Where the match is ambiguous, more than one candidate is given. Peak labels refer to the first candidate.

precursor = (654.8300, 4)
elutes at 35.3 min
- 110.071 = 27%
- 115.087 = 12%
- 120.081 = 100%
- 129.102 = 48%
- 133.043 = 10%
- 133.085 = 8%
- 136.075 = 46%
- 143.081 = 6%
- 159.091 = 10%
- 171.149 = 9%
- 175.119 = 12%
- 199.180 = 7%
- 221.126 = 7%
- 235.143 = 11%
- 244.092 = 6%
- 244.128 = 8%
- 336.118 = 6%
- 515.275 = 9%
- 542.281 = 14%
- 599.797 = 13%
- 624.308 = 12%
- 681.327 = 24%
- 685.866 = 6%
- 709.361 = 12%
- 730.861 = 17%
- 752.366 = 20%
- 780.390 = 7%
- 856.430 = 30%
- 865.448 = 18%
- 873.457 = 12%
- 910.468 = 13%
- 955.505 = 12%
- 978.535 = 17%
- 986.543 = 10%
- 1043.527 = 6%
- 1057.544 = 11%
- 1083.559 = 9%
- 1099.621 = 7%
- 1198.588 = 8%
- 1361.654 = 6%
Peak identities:
mz,ion
175.119,y1+
709.361,y5+
856.430,y6+
955.505,y7+
1083.559,y9+
542.281,y9++
1198.588,y10+
599.797,y10++
1361.654,y11+
681.327,y11++
730.861,y12++
780.390,y13++
910.468,b9+
1057.544,b10+
244.092,int DGA
336.118,int YDG
120.081,imm. F
136.075,imm. Y
Best hit: LPNRVDGTGFVVYDGAVFYNKER (90%)
Modifications: none
Theoretical neutral mass: 2615.3132 Da
Precursor error: -8.5 ppm
Matched intensity: 55%
Bonds covered: 10 of 22
Source protein: Adhesion G protein-coupled receptor L1 (ADGRL1, O94910)
Protein's organism: Homo sapiens

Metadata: The sample under study is from Homo sapiens. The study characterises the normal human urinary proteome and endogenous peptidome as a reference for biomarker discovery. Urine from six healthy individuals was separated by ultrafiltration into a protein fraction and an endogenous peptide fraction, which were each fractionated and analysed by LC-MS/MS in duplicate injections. The sample: material: urine; clinical group: healthy; extract: protein fraction (ultrafiltration retentate, digested); fraction: fraction 7-9; method: LC-MS/MS, Q Exactive. The spectra were recorded with HCD fragmentation.